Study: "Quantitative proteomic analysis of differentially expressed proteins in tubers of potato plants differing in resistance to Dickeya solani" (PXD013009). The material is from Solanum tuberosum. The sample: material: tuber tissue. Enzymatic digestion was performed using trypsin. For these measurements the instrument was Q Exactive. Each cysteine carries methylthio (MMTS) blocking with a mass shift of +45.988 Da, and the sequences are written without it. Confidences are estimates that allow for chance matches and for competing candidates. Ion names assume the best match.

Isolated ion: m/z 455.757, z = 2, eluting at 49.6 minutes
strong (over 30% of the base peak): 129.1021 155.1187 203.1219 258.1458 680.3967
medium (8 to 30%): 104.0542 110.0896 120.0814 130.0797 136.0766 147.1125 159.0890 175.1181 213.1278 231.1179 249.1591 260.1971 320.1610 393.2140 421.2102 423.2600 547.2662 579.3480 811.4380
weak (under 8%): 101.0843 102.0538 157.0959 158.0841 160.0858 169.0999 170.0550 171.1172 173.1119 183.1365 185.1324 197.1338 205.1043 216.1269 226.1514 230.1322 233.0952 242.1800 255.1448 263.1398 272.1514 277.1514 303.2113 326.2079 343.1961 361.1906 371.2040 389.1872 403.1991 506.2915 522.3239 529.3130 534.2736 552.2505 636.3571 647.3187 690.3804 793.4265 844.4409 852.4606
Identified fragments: 147.1125 y1 +K | 260.1971 y2 +I | 423.2600 y3 +Y | 522.3239 y4 +V | 579.3480 y5 +G | 680.3967 y6 +T | 811.4380 y7 +M | 231.1179 b2 +VM | 389.1872 b4 +TG | 129.1021 y1-H2O | 793.4265 y7-H2O | 203.1219 a2 | 361.1906 a4 | 258.1458 TGV internal | 320.1610 GVY internal | 421.2102 TGVY internal | 104.0542 M immonium | 136.0766 Y immonium
Hits:
1) VMTGVYIK 99%
Mods: none | Elemental formula: C42H71N9O11S | Explained intensity: 52%